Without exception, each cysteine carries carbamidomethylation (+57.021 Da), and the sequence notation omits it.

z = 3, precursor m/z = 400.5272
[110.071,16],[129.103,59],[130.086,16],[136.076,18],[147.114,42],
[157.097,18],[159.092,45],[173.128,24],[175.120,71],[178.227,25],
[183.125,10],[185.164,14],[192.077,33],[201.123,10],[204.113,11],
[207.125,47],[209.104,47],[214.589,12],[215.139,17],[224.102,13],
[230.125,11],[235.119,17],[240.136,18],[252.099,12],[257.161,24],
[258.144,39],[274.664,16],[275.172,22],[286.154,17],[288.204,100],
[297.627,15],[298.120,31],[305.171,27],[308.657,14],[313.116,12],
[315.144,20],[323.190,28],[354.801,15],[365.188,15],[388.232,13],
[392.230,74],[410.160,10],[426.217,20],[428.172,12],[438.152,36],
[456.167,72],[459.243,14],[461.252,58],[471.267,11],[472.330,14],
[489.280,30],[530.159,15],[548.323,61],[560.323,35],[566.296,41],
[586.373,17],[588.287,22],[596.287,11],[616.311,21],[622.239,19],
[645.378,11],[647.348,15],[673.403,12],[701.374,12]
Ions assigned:
110.07	Imm-H
129.10	y1-H2O+
130.09	y1-NH3+
147.11	y1+
159.09	Imm-W
209.10	b2+
257.16	y2-H2O+
258.14	y2-NH3+
275.17	y2+
428.17	a4+
438.15	b4-H2O+
456.17	b4+
461.25	y3+
560.32	y4+
622.24	b6-H2O+
647.35	y5+
Match: AHSCPSVWQK, 99%
Share of listed intensity explained: 34%
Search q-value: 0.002
Observed mass: 1198.560 Da
Order not shown by the fragments: A1-H2, S3-C4

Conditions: The protease used was trypsin. Fragmentation: HCD; instrument: Orbitrap Fusion Lumos.